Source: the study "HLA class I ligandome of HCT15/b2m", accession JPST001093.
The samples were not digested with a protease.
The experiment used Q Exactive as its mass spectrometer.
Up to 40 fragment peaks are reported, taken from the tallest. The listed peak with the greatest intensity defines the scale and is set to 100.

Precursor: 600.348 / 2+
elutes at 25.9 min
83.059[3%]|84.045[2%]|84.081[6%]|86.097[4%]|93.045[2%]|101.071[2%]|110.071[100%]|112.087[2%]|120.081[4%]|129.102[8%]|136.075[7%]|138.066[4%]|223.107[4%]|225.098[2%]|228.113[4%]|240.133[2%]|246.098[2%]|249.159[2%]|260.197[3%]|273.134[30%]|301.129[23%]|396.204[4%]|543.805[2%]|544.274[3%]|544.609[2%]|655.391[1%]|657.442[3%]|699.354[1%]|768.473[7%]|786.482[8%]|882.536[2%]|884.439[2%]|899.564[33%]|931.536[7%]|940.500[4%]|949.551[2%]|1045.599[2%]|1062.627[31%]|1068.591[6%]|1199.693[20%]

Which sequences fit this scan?
HYIERIQKL 99%

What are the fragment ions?
84.05: Imm-E-H2O
84.08: Imm-K-NH3
86.10: Imm-L/I
101.07: Imm-Q
110.07: Imm-H
112.09: Imm-R-NH3
136.08: Imm-Y
260.20: y2
273.13: a2
301.13: b2
396.20: b3-H2O
657.44: y5
699.35: b5
768.47: y6-H2O
786.48: y6
882.54: y7-NH3
899.56: y7
940.50: b7
1045.60: y8-NH3
1062.63: y8
1068.59: b8
1199.69: precursor

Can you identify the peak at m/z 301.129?
You are looking at b2 at m/z 301.129, which corresponds to the first 2 residues (HY), charge 1+.